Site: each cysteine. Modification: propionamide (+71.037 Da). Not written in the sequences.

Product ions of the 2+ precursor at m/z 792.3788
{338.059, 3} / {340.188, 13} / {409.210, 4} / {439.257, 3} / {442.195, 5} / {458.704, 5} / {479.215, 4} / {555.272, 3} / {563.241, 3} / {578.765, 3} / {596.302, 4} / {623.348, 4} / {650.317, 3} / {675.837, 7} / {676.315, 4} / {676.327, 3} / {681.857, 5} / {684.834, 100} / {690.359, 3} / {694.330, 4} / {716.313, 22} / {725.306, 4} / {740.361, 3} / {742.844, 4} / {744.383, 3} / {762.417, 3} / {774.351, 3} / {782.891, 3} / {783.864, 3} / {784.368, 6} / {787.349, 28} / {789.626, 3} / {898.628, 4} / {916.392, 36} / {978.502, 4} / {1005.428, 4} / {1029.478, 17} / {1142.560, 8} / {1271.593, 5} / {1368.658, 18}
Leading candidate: SQPELIEAHTCER
Assignment confidence: 0.99
Elemental formula: C65H106N20O24S
Calculated mass: 1582.7410 Da
Mass error: +1.3 ppm
Backbone bonds with an ion: 7 of 12
Protein match: Tubulin-specific chaperone D (TBCD, Q9BTW9)
Residues: 889-901
Species: Homo sapiens
Neutral mass: 1582.743 Da
Order not fixed by the main ion series: S1-Q2, H9-R13
Peaks accounted for: 716.313 = y5, 787.349 = y6, 916.392 = y7, 458.704 = y7^2+, 1029.478 = y8, 1142.560 = y9, 1271.593 = y10, 1368.658 = y11, 684.834 = y11^2+, 442.195 = b4, 555.272 = b5, 676.315 = y11-17^2+, 783.864 = p-17^2+, 340.188 = int. PEL, 784.368 = p-17^2+ isotope

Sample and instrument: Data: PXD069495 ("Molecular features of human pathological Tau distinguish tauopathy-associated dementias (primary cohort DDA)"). Taxonomy: Homo sapiens. Recorded for this sample: material: cerebral cortex; clinical group: Alzheimer disease; extract: sarkosyl-insoluble fraction. Proteolytic enzyme: trypsin. Spectrometer: timsTOF Pro.